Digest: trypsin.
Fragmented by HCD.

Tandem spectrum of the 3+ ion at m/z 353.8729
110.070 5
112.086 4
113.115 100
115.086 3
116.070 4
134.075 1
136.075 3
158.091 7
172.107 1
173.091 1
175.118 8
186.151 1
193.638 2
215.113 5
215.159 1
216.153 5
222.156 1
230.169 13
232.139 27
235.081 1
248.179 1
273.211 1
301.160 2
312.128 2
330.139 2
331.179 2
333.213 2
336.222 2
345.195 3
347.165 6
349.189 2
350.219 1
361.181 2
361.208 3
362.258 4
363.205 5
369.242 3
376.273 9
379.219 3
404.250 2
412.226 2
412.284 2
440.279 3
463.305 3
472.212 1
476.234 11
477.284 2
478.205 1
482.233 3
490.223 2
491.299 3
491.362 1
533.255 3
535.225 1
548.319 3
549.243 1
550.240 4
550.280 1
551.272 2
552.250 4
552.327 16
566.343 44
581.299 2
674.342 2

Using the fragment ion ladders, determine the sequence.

The uncharged mass of the precursor at m/z 353.8729 (3+) is 1058.597 Da.

y series read C-terminus first; origin at water plus a proton (19.018):
y1 175.118: +156.100 = R
y2 232.139: +57.021 = G
y3 361.181: +129.042 = E
y4 490.223: +129.042 = E
y6 674.342: +184.119 = a gap (could be A + L/I, in either order)
Remaining mass between the last y ion and MH+: 385.26 = R with the terminal +229.16

Combined: [TMT6plex]-R[184.119]EEGR. These steps give only the mass of each gap.

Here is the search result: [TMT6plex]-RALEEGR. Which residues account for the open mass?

AL accounts for the 184.119 gap (calc. 184.121).
Peptide mass: 1058.604 Da (calculated).

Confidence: probable, 95%
Fragment assignments: imm R-NH3 at 112.09 | y1-NH3 at 158.09 | y1 at 175.12 | b1++ at 193.64 | y2-NH3 at 215.11 | tag ion at 230.17 | y2 at 232.14 | b4++ at 350.22 | y3 at 361.18 | b2-NH3 at 440.28 | y4-H2O at 472.21 | y4 at 490.22 | y6 at 674.34